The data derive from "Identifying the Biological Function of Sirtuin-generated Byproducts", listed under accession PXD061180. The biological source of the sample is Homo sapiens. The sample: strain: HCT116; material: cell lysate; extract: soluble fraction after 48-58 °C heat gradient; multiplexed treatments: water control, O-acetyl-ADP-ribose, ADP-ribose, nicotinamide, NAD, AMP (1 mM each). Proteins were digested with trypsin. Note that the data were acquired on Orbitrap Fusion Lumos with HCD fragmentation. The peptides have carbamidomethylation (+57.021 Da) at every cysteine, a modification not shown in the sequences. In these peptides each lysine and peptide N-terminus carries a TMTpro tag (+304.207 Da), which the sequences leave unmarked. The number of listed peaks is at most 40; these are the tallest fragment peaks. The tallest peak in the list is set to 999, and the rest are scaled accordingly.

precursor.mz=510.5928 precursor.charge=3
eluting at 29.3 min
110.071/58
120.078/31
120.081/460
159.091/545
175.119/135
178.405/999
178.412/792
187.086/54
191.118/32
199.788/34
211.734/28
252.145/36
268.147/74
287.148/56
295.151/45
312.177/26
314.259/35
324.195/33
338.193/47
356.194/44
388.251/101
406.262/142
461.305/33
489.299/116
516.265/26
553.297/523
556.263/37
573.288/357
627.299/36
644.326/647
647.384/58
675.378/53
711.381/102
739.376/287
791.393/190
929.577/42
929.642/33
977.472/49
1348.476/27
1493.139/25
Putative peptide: TM[Oxidation]WFAGGFHR (very strong, 99%)
Molecular formula: C65[13C]7H101N17[15N]2O16S | Explained intensity: 60% | Cleavages seen: 8 of 9 | Order taken from the database: G7-F8
Ions assigned: y6 (644.326), imm(W) (159.091), b2 (553.297), imm(F) (120.081), y5 (573.288), b3 (739.376), y7 (791.393), b1 (406.262), y1 (175.119), b2-CH4SO (489.299), a3 (711.381), imm(H) (110.071), y5++ (287.148), b3-CH4SO (675.378), y8 (977.472), y2-NH3 (295.151), y5-NH3 (556.263), y6-NH3 (627.299), y4 (516.265), y2 (312.177)